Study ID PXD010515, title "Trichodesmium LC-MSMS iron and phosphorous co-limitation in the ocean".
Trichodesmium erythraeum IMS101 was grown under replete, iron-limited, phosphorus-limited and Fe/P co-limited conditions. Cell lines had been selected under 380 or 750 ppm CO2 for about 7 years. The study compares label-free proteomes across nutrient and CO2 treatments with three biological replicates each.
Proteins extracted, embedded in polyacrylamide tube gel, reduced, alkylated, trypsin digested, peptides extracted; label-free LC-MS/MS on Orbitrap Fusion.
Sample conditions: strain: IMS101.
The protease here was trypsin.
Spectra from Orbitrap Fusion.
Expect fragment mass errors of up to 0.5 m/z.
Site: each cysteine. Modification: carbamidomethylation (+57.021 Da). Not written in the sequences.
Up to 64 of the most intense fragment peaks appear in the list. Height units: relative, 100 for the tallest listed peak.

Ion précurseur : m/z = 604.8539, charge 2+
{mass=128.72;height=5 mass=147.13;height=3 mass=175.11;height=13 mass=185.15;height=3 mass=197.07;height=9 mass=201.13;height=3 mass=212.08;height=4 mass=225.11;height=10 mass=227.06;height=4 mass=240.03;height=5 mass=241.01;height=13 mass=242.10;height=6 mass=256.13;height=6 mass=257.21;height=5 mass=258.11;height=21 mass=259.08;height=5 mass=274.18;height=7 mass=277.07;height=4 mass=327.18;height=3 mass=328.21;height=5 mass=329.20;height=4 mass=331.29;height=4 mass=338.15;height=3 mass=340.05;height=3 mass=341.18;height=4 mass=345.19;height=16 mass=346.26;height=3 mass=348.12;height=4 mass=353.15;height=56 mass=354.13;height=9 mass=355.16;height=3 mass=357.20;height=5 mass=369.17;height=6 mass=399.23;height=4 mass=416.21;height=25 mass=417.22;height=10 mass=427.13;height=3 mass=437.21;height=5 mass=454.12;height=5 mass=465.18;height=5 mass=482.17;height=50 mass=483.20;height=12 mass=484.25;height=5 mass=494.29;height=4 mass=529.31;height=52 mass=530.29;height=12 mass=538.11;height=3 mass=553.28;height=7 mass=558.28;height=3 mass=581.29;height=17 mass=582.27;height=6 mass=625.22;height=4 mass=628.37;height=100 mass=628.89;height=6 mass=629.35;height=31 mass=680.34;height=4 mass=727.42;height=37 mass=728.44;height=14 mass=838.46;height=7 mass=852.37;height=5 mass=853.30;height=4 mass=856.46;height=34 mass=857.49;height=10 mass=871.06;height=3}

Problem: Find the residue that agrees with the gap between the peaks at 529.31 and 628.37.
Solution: The match is valine (V): gap 99.06, residue mass 99.07.

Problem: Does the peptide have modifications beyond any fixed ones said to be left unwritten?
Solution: Yes, record cyclisation to pyroglutamate on the N-terminus.

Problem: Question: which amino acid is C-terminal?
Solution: Arginine, symbol R.

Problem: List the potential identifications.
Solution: (pyro)-QLQEVVLAAVR (99%)

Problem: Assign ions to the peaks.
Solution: 175.11 [y1], 274.18 [y2], 345.19 [y3], 416.21 [y4], 529.31 [y5], 628.37 [y6], 727.42 [y7], 856.46 [y8], 225.11 [b2], 353.15 [b3], 482.17 [b4], 581.29 [b5], 680.34 [b6], 256.13 [y2-H2O], 327.18 [y3-H2O], 328.21 [y3-NH3], 399.23 [y4-NH3], 838.46 [y8-H2O], 465.18 [b4-NH3], 197.07 [a2], 454.12 [a4], 553.28 [a5], 354.13 [b3 13C], 483.20 [b4 13C], 530.29 [y5 13C], 582.27 [b5 13C], 728.44 [y7 13C], 857.49 [y8 13C]

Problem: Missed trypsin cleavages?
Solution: No missed cleavages.